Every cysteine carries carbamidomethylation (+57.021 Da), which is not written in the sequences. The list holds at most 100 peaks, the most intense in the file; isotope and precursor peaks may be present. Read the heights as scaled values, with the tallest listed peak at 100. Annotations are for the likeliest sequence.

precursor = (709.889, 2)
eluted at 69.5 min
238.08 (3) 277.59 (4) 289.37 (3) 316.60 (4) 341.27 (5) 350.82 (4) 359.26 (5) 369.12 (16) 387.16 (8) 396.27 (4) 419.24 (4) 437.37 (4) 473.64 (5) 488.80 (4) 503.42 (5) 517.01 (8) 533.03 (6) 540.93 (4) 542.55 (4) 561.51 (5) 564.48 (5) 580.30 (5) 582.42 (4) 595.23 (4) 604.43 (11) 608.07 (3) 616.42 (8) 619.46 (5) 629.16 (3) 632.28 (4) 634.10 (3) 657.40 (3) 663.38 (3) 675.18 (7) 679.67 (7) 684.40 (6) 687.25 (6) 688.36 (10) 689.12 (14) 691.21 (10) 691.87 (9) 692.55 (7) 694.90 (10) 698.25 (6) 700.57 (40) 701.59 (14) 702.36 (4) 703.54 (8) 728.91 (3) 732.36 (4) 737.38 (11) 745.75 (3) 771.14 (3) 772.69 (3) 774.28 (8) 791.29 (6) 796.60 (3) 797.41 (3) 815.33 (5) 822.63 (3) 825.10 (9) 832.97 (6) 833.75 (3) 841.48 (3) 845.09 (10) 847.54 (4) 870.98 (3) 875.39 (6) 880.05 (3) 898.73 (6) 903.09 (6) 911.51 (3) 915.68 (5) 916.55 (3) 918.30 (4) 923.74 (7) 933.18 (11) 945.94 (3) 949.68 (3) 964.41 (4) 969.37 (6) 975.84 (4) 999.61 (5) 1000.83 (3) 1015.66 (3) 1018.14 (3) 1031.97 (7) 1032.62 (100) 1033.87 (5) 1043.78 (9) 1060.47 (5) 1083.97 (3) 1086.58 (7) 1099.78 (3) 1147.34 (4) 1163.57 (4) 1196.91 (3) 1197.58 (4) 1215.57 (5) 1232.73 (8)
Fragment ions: 503.42 = y5 | 604.43 = y6 +T | 1032.62 = y10 | 1232.73 = y12 +SL | 916.55 = b9 | 1086.58 = b11 +VA | 1215.57 = b12 +E | 657.40 = y7-H2O | 369.12 = b4-H2O | 1197.58 = b12-H2O | 359.26 = a4 | 700.57 = parent-H2O^2
Peptide: GESLPIFATVAEGK (prob. 0.90)
Modified residues: none; Bond coverage: 6 of 13; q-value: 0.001; Protein's organism: Rhizobium johnstonii; Precursor neutral mass: 1417.763 Da

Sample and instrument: Organism(s): Rhizobium johnstonii 3841. Sample conditions: strain: 3841; material: bacterial cells (nodule bacteroids mixed with free-living cells); mix: unlabelled pea nodule bacteroids vs 15N-labelled free-living cells (AMS with succinate). The protease here was trypsin. Spectra were acquired by CID fragmentation; the instrument was LTQ Orbitrap. Fragment tolerance: 0.5 m/z.